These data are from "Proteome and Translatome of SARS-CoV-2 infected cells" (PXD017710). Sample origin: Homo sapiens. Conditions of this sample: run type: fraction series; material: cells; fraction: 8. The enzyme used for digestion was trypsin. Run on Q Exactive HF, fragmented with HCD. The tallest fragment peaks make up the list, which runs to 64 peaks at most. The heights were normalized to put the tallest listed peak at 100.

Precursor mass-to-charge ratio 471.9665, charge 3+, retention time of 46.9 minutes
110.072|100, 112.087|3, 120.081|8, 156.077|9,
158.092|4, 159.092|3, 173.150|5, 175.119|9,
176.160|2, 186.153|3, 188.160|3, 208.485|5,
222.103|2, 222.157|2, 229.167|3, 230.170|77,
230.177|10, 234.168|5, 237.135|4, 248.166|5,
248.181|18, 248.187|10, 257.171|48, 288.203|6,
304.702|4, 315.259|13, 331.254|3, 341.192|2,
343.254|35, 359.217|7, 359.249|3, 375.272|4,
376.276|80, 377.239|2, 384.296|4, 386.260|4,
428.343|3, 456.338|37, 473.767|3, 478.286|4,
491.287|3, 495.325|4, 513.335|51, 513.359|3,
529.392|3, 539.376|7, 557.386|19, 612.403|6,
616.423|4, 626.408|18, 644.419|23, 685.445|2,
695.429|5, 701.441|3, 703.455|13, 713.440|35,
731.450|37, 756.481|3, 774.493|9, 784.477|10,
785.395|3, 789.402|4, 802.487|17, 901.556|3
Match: (tmt)-LLTSSAVHK(tmt) - near certain, 99%
Mods: a TMT 6/10/11-plex tag on the N-terminus and a TMT 6/10/11-plex tag on K9; Chemical formula: C58[13C]8H114N14[15N]2O17; Precursor error: +1.4 ppm; Cleavages seen: 8 of 8; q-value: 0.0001; Protein: Ubiquitin carboxyl-terminal hydrolase 24 (USP24, Q9UPU5); Residues: 187-195; Organism: Homo sapiens
Matched peaks:
| m/z | ion |
|---|---|
| 110.072 | imm. H |
| 230.170 | intact tag |
| 237.135 | internal VH |
| 257.171 | y2++ |
| 315.259 | a1 |
| 343.254 | b1 |
| 359.249 | y1-NH3 |
| 376.276 | y1 |
| 428.343 | a2 |
| 456.338 | b2 |
| 495.325 | y2-H2O |
| 513.335 | y2 |
| 529.392 | a3 |
| 539.376 | b3-H2O |
| 557.386 | b3 |
| 612.403 | y3 |
| 616.423 | a4 |
| 626.408 | b4-H2O |
| 644.419 | b4 |
| 703.455 | a5 |
| 713.440 | b5-H2O |
| 731.450 | b5 |
| 774.493 | a6 |
| 784.477 | b6-H2O |
| 802.487 | b6 |
| 901.556 | b7 |